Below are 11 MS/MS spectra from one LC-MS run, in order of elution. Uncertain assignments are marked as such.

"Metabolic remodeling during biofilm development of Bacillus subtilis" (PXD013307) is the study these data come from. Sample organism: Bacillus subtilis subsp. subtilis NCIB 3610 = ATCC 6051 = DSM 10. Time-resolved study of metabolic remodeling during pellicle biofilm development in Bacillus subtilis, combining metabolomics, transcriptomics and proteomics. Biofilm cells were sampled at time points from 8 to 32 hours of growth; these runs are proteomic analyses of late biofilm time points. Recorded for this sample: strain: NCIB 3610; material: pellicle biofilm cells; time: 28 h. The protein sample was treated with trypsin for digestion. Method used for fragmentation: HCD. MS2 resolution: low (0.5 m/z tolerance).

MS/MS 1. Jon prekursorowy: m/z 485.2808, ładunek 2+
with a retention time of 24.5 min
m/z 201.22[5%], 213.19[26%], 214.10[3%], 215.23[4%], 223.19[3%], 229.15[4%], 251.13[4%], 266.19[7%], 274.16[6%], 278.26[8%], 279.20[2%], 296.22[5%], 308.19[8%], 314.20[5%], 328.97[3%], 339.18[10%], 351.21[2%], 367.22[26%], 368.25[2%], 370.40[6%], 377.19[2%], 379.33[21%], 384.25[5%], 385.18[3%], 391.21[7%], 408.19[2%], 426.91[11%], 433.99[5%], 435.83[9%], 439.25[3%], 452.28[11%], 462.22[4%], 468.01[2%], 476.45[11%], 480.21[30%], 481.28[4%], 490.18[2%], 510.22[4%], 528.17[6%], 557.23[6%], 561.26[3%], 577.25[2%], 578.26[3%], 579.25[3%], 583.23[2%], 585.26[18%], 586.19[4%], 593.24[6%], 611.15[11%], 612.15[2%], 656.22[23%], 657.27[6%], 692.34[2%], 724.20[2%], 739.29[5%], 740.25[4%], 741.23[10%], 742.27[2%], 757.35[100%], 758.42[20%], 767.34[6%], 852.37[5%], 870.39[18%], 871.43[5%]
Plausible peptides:
#1 VLTAGHIMK - 0.99
Theoretical neutral mass: 968.5477 Da
Precursor mass error: -0.7 ppm
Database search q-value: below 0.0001
Protein match: Glycine betaine transport ATP-binding protein OpuAA (opuAA, P46920)
Fragment ions: 757.35 y7+; 367.22 b4-H2O+; 213.19 b2+; 656.22 y6+; 379.33 y7++; 758.42 y7+ isotope; 870.39 y8+; 585.26 y5+; 426.91 y8-H2O++; 476.45 p-H2O++; 435.83 y8++; 278.26 y2+; 391.21 y3+; 657.27 y6+ isotope; 528.17 y4+; 871.43 y8+ isotope; 314.20 b3+; 852.37 y8-H2O+; 296.22 b3-H2O+; 739.29 y7-H2O+; 586.19 y5+ isotope; 579.25 b6+; 561.26 b6-H2O+; 368.25 b4-H2O+ isotope; 692.34 b7+

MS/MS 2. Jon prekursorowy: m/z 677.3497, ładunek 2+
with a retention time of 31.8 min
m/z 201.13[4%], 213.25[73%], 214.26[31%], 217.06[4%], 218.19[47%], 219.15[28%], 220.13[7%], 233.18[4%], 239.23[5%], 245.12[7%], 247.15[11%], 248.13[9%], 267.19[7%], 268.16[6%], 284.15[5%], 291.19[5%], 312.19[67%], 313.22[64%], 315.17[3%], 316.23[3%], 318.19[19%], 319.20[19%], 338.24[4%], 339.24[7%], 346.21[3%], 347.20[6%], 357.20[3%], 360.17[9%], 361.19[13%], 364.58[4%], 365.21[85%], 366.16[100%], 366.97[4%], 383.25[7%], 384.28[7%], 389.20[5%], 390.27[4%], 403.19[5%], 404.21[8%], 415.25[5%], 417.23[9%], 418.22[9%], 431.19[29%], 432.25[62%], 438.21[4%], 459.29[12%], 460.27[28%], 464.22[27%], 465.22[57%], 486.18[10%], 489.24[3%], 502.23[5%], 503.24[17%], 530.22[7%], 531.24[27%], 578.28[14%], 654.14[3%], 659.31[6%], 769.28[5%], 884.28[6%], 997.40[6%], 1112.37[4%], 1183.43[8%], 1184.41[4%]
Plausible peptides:
#1 DELEQHLGTIAK - 0.40
Fragment ions: 432.25 y4+; 218.19 y2+; 361.19 y7-H2O++; 459.29 a4+; 245.12 b2+; 415.25 y4-NH3+; 201.13 y2-NH3+; 217.06 a2+; 489.24 y5+

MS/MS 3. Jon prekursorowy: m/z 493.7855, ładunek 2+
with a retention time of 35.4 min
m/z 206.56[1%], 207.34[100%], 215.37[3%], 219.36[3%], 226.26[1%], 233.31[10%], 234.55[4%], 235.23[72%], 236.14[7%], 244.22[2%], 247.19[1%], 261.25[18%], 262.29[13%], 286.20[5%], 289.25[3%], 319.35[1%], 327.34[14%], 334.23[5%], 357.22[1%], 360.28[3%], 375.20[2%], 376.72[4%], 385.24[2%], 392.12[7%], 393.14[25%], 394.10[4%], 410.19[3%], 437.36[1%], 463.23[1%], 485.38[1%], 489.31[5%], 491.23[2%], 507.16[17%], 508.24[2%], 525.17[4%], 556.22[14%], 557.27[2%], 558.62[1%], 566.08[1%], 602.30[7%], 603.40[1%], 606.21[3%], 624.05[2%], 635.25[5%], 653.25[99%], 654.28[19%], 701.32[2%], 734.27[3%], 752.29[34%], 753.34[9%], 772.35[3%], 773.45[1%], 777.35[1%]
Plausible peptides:
#1 DVAVIGISGR - 0.90
Theoretical neutral mass: 985.5556 Da
Precursor mass error: +0.8 ppm
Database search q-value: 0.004
Protein match: Polyketide synthase PksM (pksM, P40872)
Fragment ions: 602.30 y6+; 489.31 y5+; 286.20 b3+; 772.35 y8+; 701.32 y7+; 603.40 y6+ isotope; 773.45 y8+ isotope

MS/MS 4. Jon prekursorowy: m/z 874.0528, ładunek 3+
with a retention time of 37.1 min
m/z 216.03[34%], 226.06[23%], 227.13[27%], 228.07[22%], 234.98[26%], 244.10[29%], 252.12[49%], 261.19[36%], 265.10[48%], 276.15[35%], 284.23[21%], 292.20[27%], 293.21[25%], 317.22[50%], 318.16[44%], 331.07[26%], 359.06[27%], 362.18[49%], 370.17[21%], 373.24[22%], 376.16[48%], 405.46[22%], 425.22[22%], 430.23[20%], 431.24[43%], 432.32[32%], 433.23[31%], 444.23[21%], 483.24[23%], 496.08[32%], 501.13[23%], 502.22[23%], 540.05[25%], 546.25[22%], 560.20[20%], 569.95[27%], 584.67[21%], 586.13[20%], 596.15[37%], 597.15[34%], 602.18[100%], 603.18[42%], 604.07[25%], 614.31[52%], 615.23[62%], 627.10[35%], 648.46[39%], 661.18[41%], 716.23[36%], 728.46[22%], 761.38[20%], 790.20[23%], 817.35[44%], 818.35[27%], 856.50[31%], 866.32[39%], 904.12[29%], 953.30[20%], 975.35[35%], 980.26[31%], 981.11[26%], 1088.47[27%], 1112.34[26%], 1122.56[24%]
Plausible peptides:
#1 YENNFREPEGIC(cam)MYTNPETGAK - 0.90
Theoretical neutral mass: 2619.1370 Da
Precursor mass error: -0.2 ppm
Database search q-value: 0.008
Protein match: Putative major teichoic acid biosynthesis protein C (tagC, P27622)
Fragment ions: 602.18 y6+; 376.16 y4+; 265.10 a2+; 817.35 y8+; 603.18 y6+ isotope; 716.23 y7+; 980.26 y9+; 818.35 y8+ isotope; 359.06 y4-NH3+ or y7++; 953.30 b7+

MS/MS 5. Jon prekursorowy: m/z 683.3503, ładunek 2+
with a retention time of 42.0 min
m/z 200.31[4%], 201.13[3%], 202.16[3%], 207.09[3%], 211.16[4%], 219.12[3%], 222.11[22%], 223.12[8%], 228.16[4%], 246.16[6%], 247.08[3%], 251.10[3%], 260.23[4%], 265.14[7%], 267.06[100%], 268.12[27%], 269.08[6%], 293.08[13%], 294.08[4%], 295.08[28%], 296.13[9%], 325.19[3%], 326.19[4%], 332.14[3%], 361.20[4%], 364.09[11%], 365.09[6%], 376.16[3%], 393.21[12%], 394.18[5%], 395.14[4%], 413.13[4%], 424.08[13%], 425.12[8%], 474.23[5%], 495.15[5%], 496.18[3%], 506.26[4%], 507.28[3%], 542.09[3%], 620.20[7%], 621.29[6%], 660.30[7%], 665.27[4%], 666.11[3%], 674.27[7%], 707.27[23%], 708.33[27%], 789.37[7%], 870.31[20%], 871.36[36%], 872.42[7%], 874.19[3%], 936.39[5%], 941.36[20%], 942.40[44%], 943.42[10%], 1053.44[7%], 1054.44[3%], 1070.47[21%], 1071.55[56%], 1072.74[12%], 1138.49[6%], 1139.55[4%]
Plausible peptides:
#1 QVDSFEADLTIK - 0.90
Theoretical neutral mass: 1364.6824 Da
Precursor mass error: +2.7 ppm
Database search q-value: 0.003
Protein match: Pyridoxal 5'-phosphate synthase subunit PdxT (pdxT, P37528)
Fragment ions: 660.30 y6+; 789.37 y7+; 1138.49 y10+; 474.23 y4+; 936.39 y8+; 413.13 b4-NH3+; 260.23 y2+; 211.16 b2-NH3+; 1139.55 y10+ isotope; 326.19 b3-NH3+; 228.16 b2+; 361.20 y3+; 325.19 b3-H2O+

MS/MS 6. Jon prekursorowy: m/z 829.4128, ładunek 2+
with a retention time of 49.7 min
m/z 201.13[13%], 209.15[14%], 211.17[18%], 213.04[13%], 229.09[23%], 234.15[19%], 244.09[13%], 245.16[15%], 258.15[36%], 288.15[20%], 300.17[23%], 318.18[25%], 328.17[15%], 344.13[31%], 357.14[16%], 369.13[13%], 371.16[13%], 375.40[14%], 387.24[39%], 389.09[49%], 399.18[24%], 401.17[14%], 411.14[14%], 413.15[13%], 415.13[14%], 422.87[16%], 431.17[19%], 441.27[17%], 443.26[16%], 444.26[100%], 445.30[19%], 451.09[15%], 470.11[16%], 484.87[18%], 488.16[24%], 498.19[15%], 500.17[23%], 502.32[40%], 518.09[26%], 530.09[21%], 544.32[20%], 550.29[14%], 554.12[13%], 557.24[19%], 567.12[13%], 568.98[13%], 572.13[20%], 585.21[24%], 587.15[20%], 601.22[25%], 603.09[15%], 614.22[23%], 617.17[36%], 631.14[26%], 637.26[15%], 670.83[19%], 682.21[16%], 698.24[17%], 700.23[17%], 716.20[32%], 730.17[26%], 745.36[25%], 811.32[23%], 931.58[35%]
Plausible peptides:
#1 IDGDYYSVMGLPISK - 0.50
#2 IDGDYYSVMGIPISK - 0.50
Fragment ions, taking the likeliest candidate: 444.26 y4+; 258.15 a3+; 931.58 y9+; 745.36 y7+; 229.09 b2+; 614.22 y6+; 234.15 y2+; 445.30 y4+ isotope; 557.24 y5+; 211.17 b2-H2O+; 422.87 y8++; 401.17 b4+; 201.13 a2+

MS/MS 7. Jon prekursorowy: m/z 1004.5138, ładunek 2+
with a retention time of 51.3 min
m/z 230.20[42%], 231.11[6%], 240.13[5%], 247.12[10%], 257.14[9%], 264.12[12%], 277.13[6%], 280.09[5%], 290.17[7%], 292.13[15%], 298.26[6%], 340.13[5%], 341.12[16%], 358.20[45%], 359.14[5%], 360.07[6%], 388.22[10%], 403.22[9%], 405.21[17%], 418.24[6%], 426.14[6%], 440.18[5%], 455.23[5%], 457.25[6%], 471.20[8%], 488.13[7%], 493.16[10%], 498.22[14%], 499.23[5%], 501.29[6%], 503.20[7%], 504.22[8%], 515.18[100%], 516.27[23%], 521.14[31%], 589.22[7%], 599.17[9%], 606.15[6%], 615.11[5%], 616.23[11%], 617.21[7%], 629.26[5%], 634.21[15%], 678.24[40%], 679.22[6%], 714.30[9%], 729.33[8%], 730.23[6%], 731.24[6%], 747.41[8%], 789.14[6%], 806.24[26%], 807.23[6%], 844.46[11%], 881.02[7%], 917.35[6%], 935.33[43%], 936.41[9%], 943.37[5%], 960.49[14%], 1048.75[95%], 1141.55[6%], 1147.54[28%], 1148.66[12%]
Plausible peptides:
#1 TQQYLLNVLEQYPQDR - 0.99
Theoretical neutral mass: 2007.0062 Da
Precursor mass error: +3.4 ppm
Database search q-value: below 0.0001
Protein match: N-acetyldiaminopimelate deacetylase (ykuR, O34916)
Fragment ions: 515.18 y4+; 358.20 b3+; 935.33 y7+; 230.20 b2+; 678.24 y5+; 521.14 b4+; 1147.54 y9+; 806.24 y6+; 516.27 y4+ isotope; 341.12 b3-NH3+; 634.21 b5+; 960.49 b8+; 498.22 y4-NH3+; 1148.66 y9+ isotope; 844.46 b7-NH3+; 616.23 b5-H2O+; 493.16 a4+; 936.41 y7+ isotope; 747.41 b6+; 729.33 b6-H2O+; 504.22 b4-NH3+; 503.20 b4-H2O+; 290.17 y2+; 807.23 y6+ isotope; 679.22 y5+ isotope; 418.24 y3+; 917.35 y7-H2O+; 359.14 b3+ isotope; 499.23 y4-NH3+ isotope; 340.13 b3-H2O+; 943.37 b8-NH3+

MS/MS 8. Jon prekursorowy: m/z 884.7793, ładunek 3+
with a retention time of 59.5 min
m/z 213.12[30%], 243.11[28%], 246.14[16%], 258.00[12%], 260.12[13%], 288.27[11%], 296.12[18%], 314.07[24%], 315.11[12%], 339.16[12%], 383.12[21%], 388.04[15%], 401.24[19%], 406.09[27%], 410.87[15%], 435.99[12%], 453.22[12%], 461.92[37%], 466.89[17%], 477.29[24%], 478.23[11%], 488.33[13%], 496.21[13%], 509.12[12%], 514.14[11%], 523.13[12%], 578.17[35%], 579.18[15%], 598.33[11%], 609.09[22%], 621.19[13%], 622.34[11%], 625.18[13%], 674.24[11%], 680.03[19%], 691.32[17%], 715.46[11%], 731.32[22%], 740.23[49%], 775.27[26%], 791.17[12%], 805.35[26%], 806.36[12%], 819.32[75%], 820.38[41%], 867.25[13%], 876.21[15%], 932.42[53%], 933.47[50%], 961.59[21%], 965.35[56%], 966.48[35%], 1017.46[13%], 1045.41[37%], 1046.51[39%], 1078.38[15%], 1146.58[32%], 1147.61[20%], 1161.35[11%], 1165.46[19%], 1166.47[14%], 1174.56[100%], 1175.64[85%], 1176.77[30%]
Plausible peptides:
#1 RVWFTELLEPDTSIC(cam)NLTAC(cam)VK - 0.99
Theoretical neutral mass: 2651.3087 Da
Precursor mass error: +2.8 ppm
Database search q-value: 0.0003
Protein match: Plipastatin synthase subunit A (ppsA, P39845)
Fragment ions: 1174.56 b9+; 1175.64 b9+ isotope; 819.32 b6+; 965.35 y8+; 932.42 b7+; 740.23 y13++; 820.38 b6+ isotope; 1045.41 b8+; 966.48 y8+ isotope; 578.17 y5+; 1146.58 a9+; 406.09 y3+; 805.35 y7+; 477.29 y4+; 1165.46 y10+; 691.32 y6+; 466.89 b7++; 246.14 y2+; 1078.38 y9+; 579.18 y5+ isotope; 1166.47 y10+ isotope; 1017.46 a8+; 806.36 y7+ isotope; 523.13 b8++; 674.24 y6-NH3+

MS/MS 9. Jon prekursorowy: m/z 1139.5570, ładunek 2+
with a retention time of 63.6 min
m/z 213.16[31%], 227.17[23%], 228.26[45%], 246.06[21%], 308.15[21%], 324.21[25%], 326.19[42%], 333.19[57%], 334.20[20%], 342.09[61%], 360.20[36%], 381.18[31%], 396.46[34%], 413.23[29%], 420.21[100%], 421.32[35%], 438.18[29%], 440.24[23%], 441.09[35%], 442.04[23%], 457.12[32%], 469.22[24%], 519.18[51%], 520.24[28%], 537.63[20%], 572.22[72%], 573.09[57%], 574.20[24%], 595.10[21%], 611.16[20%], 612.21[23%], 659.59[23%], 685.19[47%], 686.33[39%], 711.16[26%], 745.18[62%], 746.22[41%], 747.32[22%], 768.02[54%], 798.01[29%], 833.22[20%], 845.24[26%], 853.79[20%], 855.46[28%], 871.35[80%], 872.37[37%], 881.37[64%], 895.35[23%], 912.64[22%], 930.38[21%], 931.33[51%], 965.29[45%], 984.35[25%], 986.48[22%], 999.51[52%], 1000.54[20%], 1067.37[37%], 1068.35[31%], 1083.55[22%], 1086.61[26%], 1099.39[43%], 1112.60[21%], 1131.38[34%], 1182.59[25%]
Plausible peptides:
#1 (pyro)-QTIMDIFEHLHANPEVSWK - 0.99
Theoretical neutral mass: 2277.0888 Da
Precursor mass error: +4.7 ppm
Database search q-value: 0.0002
Protein match: Amidohydrolase AmhX (amhX, P54983)
Fragment ions: 420.21 y3+; 572.22 b5+; 745.18 y6+; 333.19 y2+; 519.18 y4+; 685.19 b6+; 326.19 b3+; 1067.37 y9+; 421.32 y3+ isotope; 457.12 b4+; 213.16 b2+; 1068.35 y9+ isotope; 440.24 b4-NH3+; 659.59 y11++; 930.38 y8+; 308.15 b3-H2O+; 853.79 y14++

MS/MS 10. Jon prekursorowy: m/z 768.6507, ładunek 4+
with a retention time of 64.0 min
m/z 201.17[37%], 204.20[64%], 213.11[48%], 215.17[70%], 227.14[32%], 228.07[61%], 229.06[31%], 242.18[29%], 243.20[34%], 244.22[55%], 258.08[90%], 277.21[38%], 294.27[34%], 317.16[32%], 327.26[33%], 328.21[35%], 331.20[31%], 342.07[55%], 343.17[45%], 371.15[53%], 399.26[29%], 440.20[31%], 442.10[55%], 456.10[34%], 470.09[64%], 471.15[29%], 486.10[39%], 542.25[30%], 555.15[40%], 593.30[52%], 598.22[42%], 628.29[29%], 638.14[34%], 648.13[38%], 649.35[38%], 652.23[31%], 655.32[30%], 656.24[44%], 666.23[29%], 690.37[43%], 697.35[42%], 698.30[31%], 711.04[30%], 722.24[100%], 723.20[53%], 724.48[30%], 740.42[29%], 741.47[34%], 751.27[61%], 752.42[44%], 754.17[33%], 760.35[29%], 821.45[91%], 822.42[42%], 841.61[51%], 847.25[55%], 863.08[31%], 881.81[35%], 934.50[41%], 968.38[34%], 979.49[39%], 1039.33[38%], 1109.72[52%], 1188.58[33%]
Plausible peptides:
#1 AGEIVQVGTPDEILRNPANEFVEEFIGK - 0.99
Theoretical neutral mass: 3070.5611 Da
Precursor mass error: +4.1 ppm
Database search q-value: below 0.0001
Protein match: Glycine betaine/carnitine/choline transport ATP-binding protein OpuCA (opuCA, O34992)
Fragment ions: 722.24 y6+; 821.45 y7+; 258.08 b3+; 204.20 y2+; 847.25 b16++; 723.20 y6+ isotope; 371.15 b4+; 593.30 y5+; 697.35 b7+; 822.42 y7+ isotope; 598.22 b6+; 934.50 b10-H2O+; 881.81 y15++; 968.38 y8+; 1188.58 y21++; 317.16 y3+; 655.32 b13++

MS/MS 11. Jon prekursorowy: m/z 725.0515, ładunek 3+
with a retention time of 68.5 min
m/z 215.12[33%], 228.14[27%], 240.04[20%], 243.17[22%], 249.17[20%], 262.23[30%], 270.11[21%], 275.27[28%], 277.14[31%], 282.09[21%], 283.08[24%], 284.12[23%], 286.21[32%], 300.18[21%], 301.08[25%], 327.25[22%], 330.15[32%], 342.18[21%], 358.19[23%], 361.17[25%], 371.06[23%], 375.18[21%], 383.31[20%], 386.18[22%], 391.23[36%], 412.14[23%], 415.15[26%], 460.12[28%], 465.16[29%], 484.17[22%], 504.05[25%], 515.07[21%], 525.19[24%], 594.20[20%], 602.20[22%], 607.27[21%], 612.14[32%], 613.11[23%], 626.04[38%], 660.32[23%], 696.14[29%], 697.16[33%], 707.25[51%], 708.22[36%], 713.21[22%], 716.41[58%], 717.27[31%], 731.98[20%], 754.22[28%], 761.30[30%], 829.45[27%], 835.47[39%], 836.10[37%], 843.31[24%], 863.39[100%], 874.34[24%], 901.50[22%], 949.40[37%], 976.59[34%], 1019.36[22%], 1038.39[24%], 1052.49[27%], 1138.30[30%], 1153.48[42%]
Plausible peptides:
#1 M(ox)ENILDLWNQALAQIEKK - 0.90
Theoretical neutral mass: 2172.1249 Da
Precursor mass error: +3.6 ppm
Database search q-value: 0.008
Protein match: Chromosomal replication initiator protein DnaA (dnaA, P05648)
Fragment ions: 716.41 y6+; 835.47 y14++; 949.40 y16++; 391.23 b3+; 277.14 b2+; 717.27 y6+ isotope; 275.27 y2+; 515.07 y9++; 249.17 a2+